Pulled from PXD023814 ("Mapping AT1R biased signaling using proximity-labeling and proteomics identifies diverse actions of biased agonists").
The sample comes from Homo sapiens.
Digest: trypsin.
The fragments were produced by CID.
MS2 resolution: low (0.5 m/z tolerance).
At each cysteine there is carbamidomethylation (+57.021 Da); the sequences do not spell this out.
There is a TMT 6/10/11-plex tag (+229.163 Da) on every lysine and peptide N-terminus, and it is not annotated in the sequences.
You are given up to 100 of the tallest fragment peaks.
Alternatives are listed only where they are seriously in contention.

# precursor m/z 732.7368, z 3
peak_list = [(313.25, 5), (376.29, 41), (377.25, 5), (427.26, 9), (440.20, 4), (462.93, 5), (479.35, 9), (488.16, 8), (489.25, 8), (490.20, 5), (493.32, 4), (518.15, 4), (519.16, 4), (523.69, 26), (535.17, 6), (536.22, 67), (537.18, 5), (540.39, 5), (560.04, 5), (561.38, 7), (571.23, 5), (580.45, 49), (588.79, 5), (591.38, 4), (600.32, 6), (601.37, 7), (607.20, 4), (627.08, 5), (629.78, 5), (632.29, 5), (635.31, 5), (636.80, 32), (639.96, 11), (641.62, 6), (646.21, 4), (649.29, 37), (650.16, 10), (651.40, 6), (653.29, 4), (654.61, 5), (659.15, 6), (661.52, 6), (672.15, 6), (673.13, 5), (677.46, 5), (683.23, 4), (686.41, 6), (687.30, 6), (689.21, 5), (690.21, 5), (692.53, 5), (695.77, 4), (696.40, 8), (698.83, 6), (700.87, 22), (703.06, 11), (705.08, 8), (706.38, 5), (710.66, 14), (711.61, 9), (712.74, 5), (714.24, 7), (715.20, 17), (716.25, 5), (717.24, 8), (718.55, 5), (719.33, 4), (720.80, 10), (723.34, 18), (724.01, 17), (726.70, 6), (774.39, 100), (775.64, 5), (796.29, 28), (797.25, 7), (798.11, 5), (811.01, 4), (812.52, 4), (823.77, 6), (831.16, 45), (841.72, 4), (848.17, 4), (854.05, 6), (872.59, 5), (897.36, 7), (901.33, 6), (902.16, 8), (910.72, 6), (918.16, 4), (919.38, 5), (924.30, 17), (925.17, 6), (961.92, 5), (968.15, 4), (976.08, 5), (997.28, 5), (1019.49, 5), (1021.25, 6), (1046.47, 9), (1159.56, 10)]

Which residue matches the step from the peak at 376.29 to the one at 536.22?
The observed gap, 159.93, agrees with the residue mass of cysteine (C) with carbamidomethylation, 160.03.

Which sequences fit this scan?
- EVCGAGTAAILQFLCK (prob. 99%)

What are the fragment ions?
774.39 is b13 2+ | 536.22 is y2 | 580.45 is b10 2+ | 831.16 is b14 2+ | 376.29 is y1 | 649.29 is y3 | 636.80 is b11 2+ | 796.29 is y4 | 523.69 is b9 2+ | 700.87 is b12 2+ | 924.30 is y5 | 650.16 is y3 13C | 1159.56 is b10 | 479.35 is b8-H2O 2+ | 1046.47 is b9 | 902.16 is b15-H2O 2+ | 488.16 is b8 2+ | 797.25 is y4 13C | 925.17 is y5 13C | 377.25 is y1 13C | 919.38 is y15 2+ | 1019.49 is y6-H2O | 537.18 is y2 13C | 440.20 is b2-H2O